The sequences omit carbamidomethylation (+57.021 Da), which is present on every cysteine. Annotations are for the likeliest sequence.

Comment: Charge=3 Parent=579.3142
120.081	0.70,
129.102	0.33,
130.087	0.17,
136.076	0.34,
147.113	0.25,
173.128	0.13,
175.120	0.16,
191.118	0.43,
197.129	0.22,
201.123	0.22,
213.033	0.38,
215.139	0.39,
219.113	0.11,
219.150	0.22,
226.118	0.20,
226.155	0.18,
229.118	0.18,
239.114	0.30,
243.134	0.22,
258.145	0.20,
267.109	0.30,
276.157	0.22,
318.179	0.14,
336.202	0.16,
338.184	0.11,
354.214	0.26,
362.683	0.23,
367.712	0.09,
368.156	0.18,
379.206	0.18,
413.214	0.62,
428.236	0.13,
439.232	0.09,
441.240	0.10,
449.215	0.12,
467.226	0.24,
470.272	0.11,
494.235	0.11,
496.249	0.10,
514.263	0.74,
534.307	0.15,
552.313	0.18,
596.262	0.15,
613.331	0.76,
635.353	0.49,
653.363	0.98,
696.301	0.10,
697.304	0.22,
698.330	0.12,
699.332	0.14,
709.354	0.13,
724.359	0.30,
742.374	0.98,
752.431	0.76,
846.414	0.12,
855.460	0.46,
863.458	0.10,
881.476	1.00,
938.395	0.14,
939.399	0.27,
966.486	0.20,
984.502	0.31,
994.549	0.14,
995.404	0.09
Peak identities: 147.113 y1 +K, 276.157 y2 +E, 413.214 y3 +H, 514.263 y4 +T, 613.331 y5 +V, 742.374 y6 +E, 855.460 y7 +I, 428.236 y7^2, 984.502 y8 +E, 226.155 b2 +KP, 354.214 b3 +Q, 552.313 b5 +PT, 653.363 b6 +T, 752.431 b7 +V, 881.476 b8 +E, 441.240 b8^2, 994.549 b9 +I, 129.102 y1-H2O, 130.087 y1-NH3, 258.145 y2-H2O, 496.249 y4-H2O, 724.359 y6-H2O, 362.683 y6-H2O^2, 966.486 y8-H2O, 336.202 b3-H2O, 534.307 b5-H2O, 635.353 b6-H2O, 318.179 b6-H2O^2, 367.712 b7-H2O^2, 863.458 b8-H2O, 173.128 int. TV-CO, 201.123 int. TV, 215.139 int. EI-CO, 226.118 int. PQ, 229.118 int. VE, 239.114 int. TH, 243.134 int. EI, 267.109 int. HE, 338.184 int. VTH, 368.156 int. THE, 467.226 int. EVTH
Top candidate: KPQPTTVEIEVTHEK
How sure: 0.99
PTMs: none | Precursor error: +3.2 ppm | Bond coverage: 12 of 14 | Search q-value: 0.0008 | From protein: Lysophospholipid acyltransferase (mboa-3, G5EC53) | Taxon: Caenorhabditis elegans | Measured neutral mass: 1734.921 Da | Residues the ladder does not order: K1-P2, P4-T5

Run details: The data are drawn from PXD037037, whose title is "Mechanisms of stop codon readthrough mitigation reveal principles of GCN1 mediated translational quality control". The study covers Caenorhabditis elegans and Homo sapiens. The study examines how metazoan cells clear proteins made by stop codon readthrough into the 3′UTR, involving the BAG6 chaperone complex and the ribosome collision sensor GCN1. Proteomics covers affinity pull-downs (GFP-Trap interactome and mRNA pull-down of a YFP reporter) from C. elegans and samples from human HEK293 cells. The digest was prepared with trypsin. How were the spectra acquired? On Q Exactive HF, using HCD.